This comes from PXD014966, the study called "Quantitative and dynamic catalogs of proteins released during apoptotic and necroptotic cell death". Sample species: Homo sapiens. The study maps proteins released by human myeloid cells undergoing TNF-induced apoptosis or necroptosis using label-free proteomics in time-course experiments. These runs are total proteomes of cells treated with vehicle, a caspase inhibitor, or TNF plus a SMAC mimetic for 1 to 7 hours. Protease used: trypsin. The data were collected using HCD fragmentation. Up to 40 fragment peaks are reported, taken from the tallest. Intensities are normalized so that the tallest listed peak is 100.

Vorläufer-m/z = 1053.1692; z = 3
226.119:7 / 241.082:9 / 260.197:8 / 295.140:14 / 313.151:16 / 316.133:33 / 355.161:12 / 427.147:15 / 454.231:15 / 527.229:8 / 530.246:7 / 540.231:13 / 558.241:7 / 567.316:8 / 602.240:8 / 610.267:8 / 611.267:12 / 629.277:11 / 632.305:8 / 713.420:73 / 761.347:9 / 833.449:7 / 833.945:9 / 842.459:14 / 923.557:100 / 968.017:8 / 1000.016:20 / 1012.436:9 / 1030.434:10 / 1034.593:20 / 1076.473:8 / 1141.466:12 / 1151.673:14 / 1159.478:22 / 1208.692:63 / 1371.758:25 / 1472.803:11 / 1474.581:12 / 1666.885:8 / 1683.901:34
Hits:
#1 EEEGLAN(+0.98)GSAAEPAM(+15.99)PNTYGVEPLPQEVLK	0.80
Observed mass: 3156.486 Da
Interpreted peaks:
226.119:7 int PQ / 241.082:9 b2-H2O / 260.197:8 y2 / 295.140:14 int PNT-H2O / 313.151:16 int PNT / 316.133:33 int PAM(+15.99) / 355.161:12 int PQE / 427.147:15 b4-H2O / 454.231:15 int PQEV / 527.229:8 int PAM(+15.99)PN / 530.246:7 a5 / 540.231:13 b5-H2O / 558.241:7 b5 / 567.316:8 int PQEVL / 602.240:8 unassigned / 610.267:8 unassigned / 611.267:12 b6-H2O / 629.277:11 b6 / 632.305:8 int PNTYGV / 713.420:73 y6 / 761.347:9 unassigned / 833.449:7 y15-H2O 2+ / 833.945:9 y15-NH3 2+ / 842.459:14 y15 2+ / 923.557:100 y8 / 968.017:8 y18-CH4SO 2+ / 1000.016:20 y18 2+ / 1012.436:9 unassigned / 1030.434:10 b11 / 1034.593:20 y9-H2O / 1076.473:8 unassigned / 1141.466:12 b12-H2O / 1151.673:14 y10 / 1159.478:22 b12 / 1208.692:63 y11 / 1371.758:25 y12 / 1472.803:11 y13 / 1474.581:12 unassigned / 1666.885:8 y15-NH3 / 1683.901:34 y15